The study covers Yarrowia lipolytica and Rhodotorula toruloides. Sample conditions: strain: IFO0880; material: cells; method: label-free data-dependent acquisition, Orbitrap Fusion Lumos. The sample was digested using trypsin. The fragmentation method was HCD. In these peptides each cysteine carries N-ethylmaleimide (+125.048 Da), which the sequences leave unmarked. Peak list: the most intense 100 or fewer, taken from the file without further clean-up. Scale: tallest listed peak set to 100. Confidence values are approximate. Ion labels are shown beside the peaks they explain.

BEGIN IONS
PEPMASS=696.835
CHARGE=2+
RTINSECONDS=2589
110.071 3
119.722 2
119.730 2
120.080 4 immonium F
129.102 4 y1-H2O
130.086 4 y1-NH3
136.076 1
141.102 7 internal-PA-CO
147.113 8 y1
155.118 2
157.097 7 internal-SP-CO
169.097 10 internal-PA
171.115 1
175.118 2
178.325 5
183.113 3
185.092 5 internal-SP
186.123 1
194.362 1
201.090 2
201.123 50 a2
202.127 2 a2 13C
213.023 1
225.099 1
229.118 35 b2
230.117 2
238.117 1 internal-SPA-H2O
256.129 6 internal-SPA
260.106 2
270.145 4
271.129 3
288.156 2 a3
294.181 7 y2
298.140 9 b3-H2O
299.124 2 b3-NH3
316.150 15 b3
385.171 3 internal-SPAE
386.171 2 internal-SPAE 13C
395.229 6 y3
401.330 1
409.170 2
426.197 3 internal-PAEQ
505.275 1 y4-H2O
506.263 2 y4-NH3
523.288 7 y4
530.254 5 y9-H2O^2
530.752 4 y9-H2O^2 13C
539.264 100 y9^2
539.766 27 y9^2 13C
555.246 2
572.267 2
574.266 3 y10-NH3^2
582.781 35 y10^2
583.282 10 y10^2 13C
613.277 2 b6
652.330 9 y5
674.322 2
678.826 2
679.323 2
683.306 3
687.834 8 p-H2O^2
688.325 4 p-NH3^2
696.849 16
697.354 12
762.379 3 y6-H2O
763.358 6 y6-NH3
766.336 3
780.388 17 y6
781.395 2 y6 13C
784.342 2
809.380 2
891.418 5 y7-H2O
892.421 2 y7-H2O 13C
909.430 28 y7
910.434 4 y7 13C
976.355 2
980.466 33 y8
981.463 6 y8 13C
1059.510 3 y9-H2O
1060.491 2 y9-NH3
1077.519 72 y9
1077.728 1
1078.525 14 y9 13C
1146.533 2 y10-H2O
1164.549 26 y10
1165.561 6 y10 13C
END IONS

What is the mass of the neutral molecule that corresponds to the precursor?
1391.655 Da, calculated as (m/z − 1.00728) × 2.

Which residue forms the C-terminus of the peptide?
Lysine (K)

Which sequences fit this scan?
N(deam)LSPAEQEQTFK
How sure: very strong, 98%

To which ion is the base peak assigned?
The peak at m/z 539.264 belongs to y9^2, i.e. the last 9 residues (PAEQEQTFK), charge 2+.

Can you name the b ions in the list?
b2, b3 and b6.